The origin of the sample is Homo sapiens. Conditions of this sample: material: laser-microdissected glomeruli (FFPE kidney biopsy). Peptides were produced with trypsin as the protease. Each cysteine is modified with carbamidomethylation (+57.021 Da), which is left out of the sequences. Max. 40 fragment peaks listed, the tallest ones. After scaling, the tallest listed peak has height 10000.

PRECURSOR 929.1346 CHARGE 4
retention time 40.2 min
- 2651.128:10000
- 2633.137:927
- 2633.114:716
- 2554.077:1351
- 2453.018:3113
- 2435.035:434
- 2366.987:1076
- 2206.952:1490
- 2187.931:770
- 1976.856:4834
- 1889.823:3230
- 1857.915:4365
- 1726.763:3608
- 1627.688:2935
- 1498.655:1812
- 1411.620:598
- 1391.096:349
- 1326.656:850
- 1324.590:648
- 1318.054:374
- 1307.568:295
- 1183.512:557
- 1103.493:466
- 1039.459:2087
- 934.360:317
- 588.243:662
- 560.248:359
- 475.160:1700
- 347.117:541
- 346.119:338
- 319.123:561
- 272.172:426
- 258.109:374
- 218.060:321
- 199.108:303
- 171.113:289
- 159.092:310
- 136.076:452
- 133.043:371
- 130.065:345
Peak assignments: 272.172 y2, 1324.590 y10, 1411.620 y11, 1498.655 y12, 1627.688 y13, 1726.763 y14, 1889.823 y15, 1976.856 y16, 1039.459 y17++, 1103.493 y18++, 1183.512 y19++, 2453.018 y20, 2554.077 y21, 2651.128 y22, 218.060 b2, 346.119 b3, 475.160 b4, 588.243 b5, 934.360 b7, 1307.568 y10-NH3, 2435.035 y20-H2O, 2633.114 y22-H2O, 560.248 a5, 171.113 internal-PT-CO, 199.108 internal-PT, 258.109 internal-QE, 319.123 internal-CW-CO, 347.117 internal-CW, 133.043 Imm-C(cam), 136.076 Imm-Y, 159.092 Imm-W
Best candidate: GCQEICWEPTSCQTSYVESSPCQTSCYRPR, probability 0.99
Modified residues: only the fixed ones | Calculated monoisotopic mass: 3712.5109 Da | Error: -0.4 ppm | Bond coverage: 19 of 29 | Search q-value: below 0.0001 | Organism: Homo sapiens | Order not fixed by the main ion series: G1-C2, C6-W7, P21-R28, P29-R30